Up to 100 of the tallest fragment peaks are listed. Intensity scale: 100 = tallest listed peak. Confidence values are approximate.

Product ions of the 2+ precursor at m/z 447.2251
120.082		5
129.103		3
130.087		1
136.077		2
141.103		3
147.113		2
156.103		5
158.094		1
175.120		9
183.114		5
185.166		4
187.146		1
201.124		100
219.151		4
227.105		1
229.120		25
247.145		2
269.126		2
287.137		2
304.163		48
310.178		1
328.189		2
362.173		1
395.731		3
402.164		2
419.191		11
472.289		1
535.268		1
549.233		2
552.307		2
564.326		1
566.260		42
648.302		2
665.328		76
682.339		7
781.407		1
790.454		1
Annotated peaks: [(201.124, "a2"), (665.328, "y5"), (304.163, "y2"), (566.260, "y4"), (229.120, "b2"), (419.191, "y3"), (175.120, "y1"), (120.082, "F immonium"), (219.151, "internal-VF-CO"), (402.164, "y3-NH3"), (328.189, "b3"), (549.233, "y4-NH3"), (287.137, "y2-NH3"), (247.145, "internal-VF"), (648.302, "y5-NH3"), (158.094, "y1-NH3"), (362.173, "internal-VFD"), (310.178, "b3-H2O")]
Potential peptides:
1. DIVFDER	0.99
Molecular formula: C39H60N10O14
Calculated monoisotopic mass: 892.4290 Da
Mass error: +7.4 ppm
Share of listed intensity explained: 88%
Bonds covered: 5 of 6
Source protein: Sulphite reductase, subunit A (DEACI_4025, A0A8S0WIA2)
Organism: Acididesulfobacillus acetoxydans
Observed mass: 892.436 Da

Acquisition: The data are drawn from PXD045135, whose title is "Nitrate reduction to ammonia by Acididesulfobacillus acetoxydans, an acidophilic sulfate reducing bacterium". The biological material was derived from Acididesulfobacillus acetoxydans. Conditions of this sample: strain: DSM 29876; material: cells; medium: anoxic basal medium with glycerol and yeast extract; time: mid-exponential phase; treatment: nitrate as electron acceptor (20 mM nitrate). Peptides were produced with trypsin as the protease. Fragmentation: HCD; instrument: Orbitrap Exploris 480.